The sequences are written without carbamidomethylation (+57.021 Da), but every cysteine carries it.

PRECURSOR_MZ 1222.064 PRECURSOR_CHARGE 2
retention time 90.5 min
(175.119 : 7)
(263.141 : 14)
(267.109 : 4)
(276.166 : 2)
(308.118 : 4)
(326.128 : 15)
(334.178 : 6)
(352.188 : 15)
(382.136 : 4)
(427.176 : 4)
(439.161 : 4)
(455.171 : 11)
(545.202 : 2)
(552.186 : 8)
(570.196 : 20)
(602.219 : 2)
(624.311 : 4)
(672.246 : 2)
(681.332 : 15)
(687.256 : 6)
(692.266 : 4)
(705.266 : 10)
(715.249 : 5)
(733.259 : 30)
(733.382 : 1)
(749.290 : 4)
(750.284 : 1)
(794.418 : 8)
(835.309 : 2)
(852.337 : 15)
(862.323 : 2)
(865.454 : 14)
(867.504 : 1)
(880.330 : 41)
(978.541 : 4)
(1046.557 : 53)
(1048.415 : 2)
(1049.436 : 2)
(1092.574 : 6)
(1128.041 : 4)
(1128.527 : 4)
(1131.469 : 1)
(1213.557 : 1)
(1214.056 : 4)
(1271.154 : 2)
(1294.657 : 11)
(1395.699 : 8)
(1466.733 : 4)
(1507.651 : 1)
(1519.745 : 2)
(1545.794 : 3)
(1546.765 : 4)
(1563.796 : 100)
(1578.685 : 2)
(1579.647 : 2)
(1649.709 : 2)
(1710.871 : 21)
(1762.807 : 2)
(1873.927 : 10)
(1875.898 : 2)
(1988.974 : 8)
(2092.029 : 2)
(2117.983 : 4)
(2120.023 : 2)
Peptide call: MGHEDYFPATAMNIALGGGFTSR
Assignment confidence: 0.99
Modifications: none
Formula: C107H159N29O33S2
Calculated mass: 2442.1097 Da
Intensity explained: 76%
Backbone bonds with an ion: 16 of 22
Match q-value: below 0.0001
Source protein: Peptidase, M16 (Pitrilysin) family (MXAN_3713, Q1D624)
Measured neutral mass: 2442.113 Da
Marked peaks:
(175.119 : 7) y1
(263.141 : 14) n/a
(267.109 : 4) HE internal
(276.166 : 2) n/a
(308.118 : 4) b3-H2O
(326.128 : 15) b3
(334.178 : 6) n/a
(352.188 : 15) n/a
(382.136 : 4) HED internal
(427.176 : 4) a4
(439.161 : 4) GHED internal
(455.171 : 11) b4
(545.202 : 2) HEDY internal
(552.186 : 8) b5-H2O
(570.196 : 20) b5
(602.219 : 2) n/a
(624.311 : 4) y6
(672.246 : 2) n/a
(681.332 : 15) y7
(687.256 : 6) n/a
(692.266 : 4) n/a
(705.266 : 10) a6
(715.249 : 5) b6-H2O
(733.259 : 30) b6
(733.382 : 1) n/a
(749.290 : 4) n/a
(750.284 : 1) n/a
(794.418 : 8) y8
(835.309 : 2) n/a
(852.337 : 15) a7
(862.323 : 2) b7-H2O
(865.454 : 14) y9
(867.504 : 1) n/a
(880.330 : 41) b7
(978.541 : 4) y10
(1046.557 : 53) n/a
(1048.415 : 2) b9
(1049.436 : 2) n/a
(1092.574 : 6) y11
(1128.041 : 4) y21^2
(1128.527 : 4) n/a
(1131.469 : 1) b10-H2O
(1213.557 : 1) precursor-NH3^2
(1214.056 : 4) n/a
(1271.154 : 2) n/a
(1294.657 : 11) y13
(1395.699 : 8) y14
(1466.733 : 4) y15
(1507.651 : 1) n/a
(1519.745 : 2) n/a
(1545.794 : 3) y16-H2O
(1546.765 : 4) y16-NH3
(1563.796 : 100) y16
(1578.685 : 2) b14
(1579.647 : 2) n/a
(1649.709 : 2) b15
(1710.871 : 21) y17
(1762.807 : 2) b16
(1873.927 : 10) y18
(1875.898 : 2) n/a
(1988.974 : 8) y19
(2092.029 : 2) n/a
(2117.983 : 4) y20
(2120.023 : 2) n/a

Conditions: The sample originates from Myxococcus xanthus DK 1622. Conditions of this sample: strain: DK1622 derivative. Digestion of the proteins employed trypsin. Analysis was carried out on Q Exactive.